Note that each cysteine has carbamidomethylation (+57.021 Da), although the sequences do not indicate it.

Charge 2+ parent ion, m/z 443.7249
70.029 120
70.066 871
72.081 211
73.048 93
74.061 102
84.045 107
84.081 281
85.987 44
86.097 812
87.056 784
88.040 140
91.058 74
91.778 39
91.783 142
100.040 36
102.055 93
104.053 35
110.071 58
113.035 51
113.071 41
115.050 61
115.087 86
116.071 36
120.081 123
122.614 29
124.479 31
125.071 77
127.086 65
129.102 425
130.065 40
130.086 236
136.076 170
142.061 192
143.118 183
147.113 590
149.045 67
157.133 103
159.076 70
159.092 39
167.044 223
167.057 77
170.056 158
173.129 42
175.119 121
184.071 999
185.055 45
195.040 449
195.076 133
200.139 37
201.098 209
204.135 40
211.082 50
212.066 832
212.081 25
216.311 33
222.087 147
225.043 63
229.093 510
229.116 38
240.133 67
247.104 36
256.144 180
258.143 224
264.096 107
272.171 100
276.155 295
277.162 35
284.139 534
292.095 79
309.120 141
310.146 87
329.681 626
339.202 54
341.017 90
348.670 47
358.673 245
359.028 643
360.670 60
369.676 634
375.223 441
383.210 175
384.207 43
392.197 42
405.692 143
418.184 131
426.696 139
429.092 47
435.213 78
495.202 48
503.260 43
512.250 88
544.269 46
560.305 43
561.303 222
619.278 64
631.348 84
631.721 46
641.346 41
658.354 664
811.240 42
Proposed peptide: NNPWVEK (99%)
Elemental formula: C40H59N11O12 | Monoisotopic mass: 885.4345 Da | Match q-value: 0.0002 | Observed mass: 885.435 Da | Residues whose order the peaks leave open: none
Identified fragments: 70.066: immonium P, 212.066: b2-NH3, 87.056: a1, 658.354: y5, 329.681: y5²⁺, 147.113: y1, 229.093: b2, 375.223: y3, 129.102: y1-H2O, 276.155: y2, 84.081: immonium K-NH3, 130.086: y1-NH3, 258.143: y2-H2O, 561.303: y4, 72.081: immonium V, 201.098: a2, 383.210: PWV internal, 309.120: b3-NH3, 84.045: immonium E-H2O, 102.055: immonium E, 512.250: PWVE internal, 435.213: precursor-NH3²⁺, 211.082: b2-H2O, 495.202: b4-NH3, 159.092: immonium W

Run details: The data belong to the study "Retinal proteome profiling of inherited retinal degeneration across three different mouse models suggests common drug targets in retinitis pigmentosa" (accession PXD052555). Species of origin: Mus musculus. Retinal proteomes of inherited retinal degeneration mouse models were compared with age- and sex-matched wild-type mice to find shared disease pathways and possible drug targets in retinitis pigmentosa. This set holds the rd10 cohort reared in darkness to postnatal day 28, then moved to cyclic light and sampled at postnatal day 38, with 6 rd10 and 6 wild-type retinas analysed by data-dependent acquisition. Conditions of this sample: material: retina; genotype: Pde6b rd10 homozygous; health: retinitis pigmentosa model; time: postnatal day 38; setting: dark rearing to postnatal day 28, then cyclic light rearing for 9 days; sex: female. The proteins underwent trypsin digestion. Instrument: Q Exactive (fragmentation by HCD).